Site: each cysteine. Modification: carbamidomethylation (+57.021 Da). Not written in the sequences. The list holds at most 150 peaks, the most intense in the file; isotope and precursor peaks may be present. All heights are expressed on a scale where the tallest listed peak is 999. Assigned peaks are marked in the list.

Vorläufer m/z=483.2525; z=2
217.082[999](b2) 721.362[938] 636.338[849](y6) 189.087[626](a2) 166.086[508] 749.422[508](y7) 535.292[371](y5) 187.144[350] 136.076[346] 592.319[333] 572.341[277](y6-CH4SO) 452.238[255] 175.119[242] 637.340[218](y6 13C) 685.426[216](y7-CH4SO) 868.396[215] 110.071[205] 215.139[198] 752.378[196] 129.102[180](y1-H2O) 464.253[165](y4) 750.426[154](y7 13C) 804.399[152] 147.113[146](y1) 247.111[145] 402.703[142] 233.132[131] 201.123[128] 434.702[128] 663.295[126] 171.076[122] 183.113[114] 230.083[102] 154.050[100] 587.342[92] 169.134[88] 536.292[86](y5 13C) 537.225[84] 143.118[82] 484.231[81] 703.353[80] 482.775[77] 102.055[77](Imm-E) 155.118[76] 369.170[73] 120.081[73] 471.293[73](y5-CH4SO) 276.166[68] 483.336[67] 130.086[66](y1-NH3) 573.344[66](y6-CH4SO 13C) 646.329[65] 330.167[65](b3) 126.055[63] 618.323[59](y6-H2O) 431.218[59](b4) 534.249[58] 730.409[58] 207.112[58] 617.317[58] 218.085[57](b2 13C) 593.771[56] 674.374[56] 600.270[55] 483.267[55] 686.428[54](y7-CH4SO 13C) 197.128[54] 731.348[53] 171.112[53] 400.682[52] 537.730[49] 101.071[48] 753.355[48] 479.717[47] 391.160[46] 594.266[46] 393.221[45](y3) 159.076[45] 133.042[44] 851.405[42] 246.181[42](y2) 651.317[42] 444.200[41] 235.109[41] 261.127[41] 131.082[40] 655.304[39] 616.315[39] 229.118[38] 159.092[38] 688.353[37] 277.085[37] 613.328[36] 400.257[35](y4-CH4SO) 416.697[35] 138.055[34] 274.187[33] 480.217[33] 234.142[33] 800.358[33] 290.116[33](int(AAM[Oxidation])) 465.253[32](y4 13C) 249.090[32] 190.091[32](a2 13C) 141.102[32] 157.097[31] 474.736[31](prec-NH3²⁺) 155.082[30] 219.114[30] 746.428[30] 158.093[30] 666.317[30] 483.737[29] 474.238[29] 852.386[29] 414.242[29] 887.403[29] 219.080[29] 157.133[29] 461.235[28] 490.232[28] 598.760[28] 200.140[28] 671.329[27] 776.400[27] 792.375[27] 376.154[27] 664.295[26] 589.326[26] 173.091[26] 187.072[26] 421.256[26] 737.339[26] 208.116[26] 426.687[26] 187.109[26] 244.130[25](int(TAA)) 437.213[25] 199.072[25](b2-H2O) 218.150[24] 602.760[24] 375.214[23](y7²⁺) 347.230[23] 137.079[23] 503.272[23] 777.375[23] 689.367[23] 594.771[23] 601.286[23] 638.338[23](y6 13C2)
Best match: SEITAAM[Oxidation]VK, 99%
Bond coverage: 7 of 8; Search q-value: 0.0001; Neutral mass: 964.490 Da; Order not fixed by the main ion series: S1-E2
Likely also present: VM[Oxidation]EGNFVR, 2+, precursor 484.24. Ions: y1 175.119, b2 247.111, y2 274.187, b3 376.154, y3 421.256, y5 592.319, y6 721.362, y7 868.396

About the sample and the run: Digestion: trypsin. Measured on Orbitrap Exploris 480 (HCD).